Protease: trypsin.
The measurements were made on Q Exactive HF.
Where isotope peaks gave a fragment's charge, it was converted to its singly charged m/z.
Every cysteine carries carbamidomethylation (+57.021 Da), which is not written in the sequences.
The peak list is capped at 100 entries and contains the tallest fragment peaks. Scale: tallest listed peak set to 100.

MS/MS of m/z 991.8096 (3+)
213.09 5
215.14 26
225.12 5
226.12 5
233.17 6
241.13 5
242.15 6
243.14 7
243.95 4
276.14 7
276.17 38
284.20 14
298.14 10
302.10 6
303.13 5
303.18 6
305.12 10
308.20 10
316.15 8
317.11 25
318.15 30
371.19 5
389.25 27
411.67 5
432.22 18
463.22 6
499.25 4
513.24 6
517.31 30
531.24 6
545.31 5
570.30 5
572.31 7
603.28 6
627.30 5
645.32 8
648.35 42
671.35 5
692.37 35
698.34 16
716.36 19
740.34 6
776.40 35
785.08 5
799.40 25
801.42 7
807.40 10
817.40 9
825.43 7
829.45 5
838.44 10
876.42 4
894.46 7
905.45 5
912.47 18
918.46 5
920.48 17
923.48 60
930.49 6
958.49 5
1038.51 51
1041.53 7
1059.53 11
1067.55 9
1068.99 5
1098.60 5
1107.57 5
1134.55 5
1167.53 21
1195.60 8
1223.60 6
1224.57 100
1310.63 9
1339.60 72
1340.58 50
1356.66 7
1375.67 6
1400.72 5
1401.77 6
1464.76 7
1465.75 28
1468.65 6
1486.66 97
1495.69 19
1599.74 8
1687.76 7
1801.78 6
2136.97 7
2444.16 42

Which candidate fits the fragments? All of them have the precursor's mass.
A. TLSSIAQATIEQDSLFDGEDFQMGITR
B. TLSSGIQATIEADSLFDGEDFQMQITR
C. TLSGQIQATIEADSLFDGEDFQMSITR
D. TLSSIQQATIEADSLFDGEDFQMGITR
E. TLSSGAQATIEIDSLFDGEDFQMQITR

E; TLSSGAQATIEIDSLFDGEDFQMQITR. Count the b and y ions that match: 3 for A, 14 for B, 3 for C, 6 for D and 19 for E.

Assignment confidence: 99%
Annotation: [(276.17, "y2 +TR"), (389.25, "y3 +I"), (517.31, "y4 +Q"), (648.35, "y5 +M"), (776.40, "y6 +Q"), (923.48, "y7 +F"), (1038.51, "y8 +D"), (1167.53, "y9 +E"), (1224.57, "y10 +G"), (1339.60, "y11 +D"), (1486.66, "y12 +F"), (1599.74, "y13 +L"), (1801.78, "y15 +DS"), (215.14, "b2 +TL"), (645.32, "b7"), (716.36, "b8 +A"), (817.40, "b9 +T"), (930.49, "b10 +I"), (1059.53, "b11 +E"), (1468.65, "y12-H2O"), (371.19, "b4-H2O"), (499.25, "b6-H2O"), (627.30, "b7-H2O"), (698.34, "b8-H2O"), (799.40, "b9-H2O"), (912.47, "b10-H2O"), (1041.53, "b11-H2O"), (1356.66, "b14-H2O"), (225.12, "IE-H2O internal"), (242.15, "QI internal"), (243.14, "IE internal"), (298.14, "IDS-H2O internal"), (302.10, "DGE internal"), (303.13, "SSGA internal"), (316.15, "IDS internal")]